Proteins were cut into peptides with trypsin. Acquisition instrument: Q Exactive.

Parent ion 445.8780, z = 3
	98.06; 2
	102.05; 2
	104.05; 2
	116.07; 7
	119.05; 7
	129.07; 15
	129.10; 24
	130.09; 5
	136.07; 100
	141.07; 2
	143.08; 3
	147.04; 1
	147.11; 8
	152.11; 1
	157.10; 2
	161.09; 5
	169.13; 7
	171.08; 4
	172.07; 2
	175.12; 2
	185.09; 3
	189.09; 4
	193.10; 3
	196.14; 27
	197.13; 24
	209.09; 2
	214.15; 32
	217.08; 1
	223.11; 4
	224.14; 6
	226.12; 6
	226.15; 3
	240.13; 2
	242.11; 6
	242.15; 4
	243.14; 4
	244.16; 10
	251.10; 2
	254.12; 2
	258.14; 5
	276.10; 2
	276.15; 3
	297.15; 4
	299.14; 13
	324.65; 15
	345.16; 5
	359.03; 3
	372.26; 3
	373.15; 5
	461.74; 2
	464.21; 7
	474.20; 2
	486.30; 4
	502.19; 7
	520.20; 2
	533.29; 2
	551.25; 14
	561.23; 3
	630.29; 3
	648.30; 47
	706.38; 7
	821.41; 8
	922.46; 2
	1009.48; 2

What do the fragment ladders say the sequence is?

Precursor: m/z 445.8780; charge: 3+; neutral mass: 1334.612 Da.

Reading from the C-terminal end, the y series starts at water plus a proton (19.018):
y1 147.11: +128.09 = K
y2 244.16: +97.05 = P
y3 372.26: +128.10 = K
y4 486.30: +114.04 = N
y6 706.38: +220.08 = a gap that fits G + Y (order open)
y7 821.41: +115.03 = D
y8 922.46: +101.05 = T
y9 1009.48: +87.02 = S
The gap from the last y ion to the whole peptide (MH+) is 326.14, which corresponds to a gap consistent with Y + Y

What the steps support is {326.14}STD{220.08}NKPK; they leave the rest open.

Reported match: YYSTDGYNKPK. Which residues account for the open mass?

- YY: calculated 326.127, observed 326.14
- GY: calculated 220.085, observed 220.08
The peptide's calculated mass is 1334.614 Da.

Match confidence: 99%
Assignments:
129.10: y1-H2O
130.09: y1-NH3
136.07: imm Y
147.11: y1
226.15: y2-H2O
244.16: y2
299.14: a2
372.26: y3
461.74: y8^2+
486.30: y4
706.38: y6
821.41: y7
922.46: y8
1009.48: y9